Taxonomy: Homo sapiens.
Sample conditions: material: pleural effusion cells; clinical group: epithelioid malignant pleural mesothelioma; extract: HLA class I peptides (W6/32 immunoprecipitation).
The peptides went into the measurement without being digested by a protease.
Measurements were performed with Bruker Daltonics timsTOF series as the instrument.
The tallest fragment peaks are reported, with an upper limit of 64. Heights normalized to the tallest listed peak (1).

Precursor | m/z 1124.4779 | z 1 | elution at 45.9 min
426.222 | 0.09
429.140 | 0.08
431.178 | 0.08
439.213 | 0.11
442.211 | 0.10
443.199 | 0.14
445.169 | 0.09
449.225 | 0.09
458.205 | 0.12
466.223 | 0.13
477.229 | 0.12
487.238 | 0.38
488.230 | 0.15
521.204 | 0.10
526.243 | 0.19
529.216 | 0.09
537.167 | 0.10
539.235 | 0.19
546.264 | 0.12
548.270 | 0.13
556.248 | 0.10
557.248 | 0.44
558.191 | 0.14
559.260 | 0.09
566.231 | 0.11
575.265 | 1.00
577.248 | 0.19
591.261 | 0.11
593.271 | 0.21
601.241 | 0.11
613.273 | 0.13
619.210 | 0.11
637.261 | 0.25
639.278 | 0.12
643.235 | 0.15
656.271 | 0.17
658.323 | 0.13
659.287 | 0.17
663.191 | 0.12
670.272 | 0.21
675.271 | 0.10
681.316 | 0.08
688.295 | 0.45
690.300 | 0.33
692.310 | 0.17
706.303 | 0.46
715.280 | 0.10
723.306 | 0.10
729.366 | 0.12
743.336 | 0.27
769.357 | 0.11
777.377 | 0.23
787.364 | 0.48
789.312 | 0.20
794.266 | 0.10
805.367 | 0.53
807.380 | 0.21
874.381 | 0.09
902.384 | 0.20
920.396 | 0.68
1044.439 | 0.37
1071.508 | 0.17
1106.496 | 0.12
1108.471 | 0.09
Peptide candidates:
1) TESGLSMVDW	99%
Mods: none
Elemental formula: C48H73N11O18S
Theoretical neutral mass: 1123.4856 Da
Precursor error: -13.3 ppm
Matched intensity: 41%
Bond coverage: 6 of 9
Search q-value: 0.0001
From protein: Heme A synthase COX15 (COX15, Q7KZN9)
Position in protein: 93-102
Organism: Homo sapiens
Precursor neutral mass: 1123.471 Da
Order not shown by the fragments: T1-S3, G4-L5
Fragment ions:
- b5, 488.230
- b6-H2O, 557.248
- b6, 575.265
- y5, 637.261
- b7-H2O, 688.295
- b7, 706.303
- a8, 777.377
- b8-H2O, 787.364
- b8, 805.367
- y7, 807.380
- b9-H2O, 902.384
- b9, 920.396